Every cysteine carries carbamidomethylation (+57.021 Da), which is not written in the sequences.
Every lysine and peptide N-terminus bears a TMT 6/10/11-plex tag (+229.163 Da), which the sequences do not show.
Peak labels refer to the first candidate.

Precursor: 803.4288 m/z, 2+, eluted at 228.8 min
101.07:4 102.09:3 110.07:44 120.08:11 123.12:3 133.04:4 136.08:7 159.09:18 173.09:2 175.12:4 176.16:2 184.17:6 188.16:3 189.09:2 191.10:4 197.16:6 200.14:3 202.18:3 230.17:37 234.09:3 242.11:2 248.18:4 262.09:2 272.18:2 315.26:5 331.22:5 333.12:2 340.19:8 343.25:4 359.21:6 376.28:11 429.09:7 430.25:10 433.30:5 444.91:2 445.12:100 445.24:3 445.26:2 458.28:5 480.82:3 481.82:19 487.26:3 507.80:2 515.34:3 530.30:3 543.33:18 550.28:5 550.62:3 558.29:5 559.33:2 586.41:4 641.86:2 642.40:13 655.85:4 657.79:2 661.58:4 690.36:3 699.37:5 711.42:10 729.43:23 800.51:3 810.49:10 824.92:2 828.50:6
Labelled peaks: 191.10: y2+; 359.21: b1+; 430.25: b2+; 543.33: b3+; 642.40: b4+; 729.43: b5+; 828.50: b6+; 173.09: y2-H2O+; 333.12: y3-H2O+; 711.42: b5-H2O+; 810.49: b6-H2O+; 331.22: a1+; 515.34: a3+; 800.51: a6+; 101.07: immonium Q; 133.04: immonium C(cam); 159.09: immonium W; 230.17: intact tag
Proposed peptide: EALVSVWLQCTA
Match probability: 99%
Modifications: only the fixed ones | Monoisotopic mass: 1604.8435 Da | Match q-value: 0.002 | Organism: Homo sapiens | Measured neutral mass: 1604.843 Da | Specificity: one end was not made by the enzyme

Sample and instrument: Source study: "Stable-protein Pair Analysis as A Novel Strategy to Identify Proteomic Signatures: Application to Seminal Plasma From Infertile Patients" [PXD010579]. Source species: Homo sapiens. The study sought seminal plasma proteome signatures of infertile men grouped by semen parameters (normozoospermic, asthenozoospermic, oligozoospermic, azoospermic; 4 each). It used TMT 10-plex quantification in two multiplex pools, each with 8 patient samples plus a pooled internal control, and analysed stable-protein pairs. The single deposited run is one multiplexed pool mixing several patient groups. Recorded for this sample: material: seminal plasma. Digestion protease: trypsin. The spectra come from LTQ Orbitrap Velos, and fragmentation was by HCD.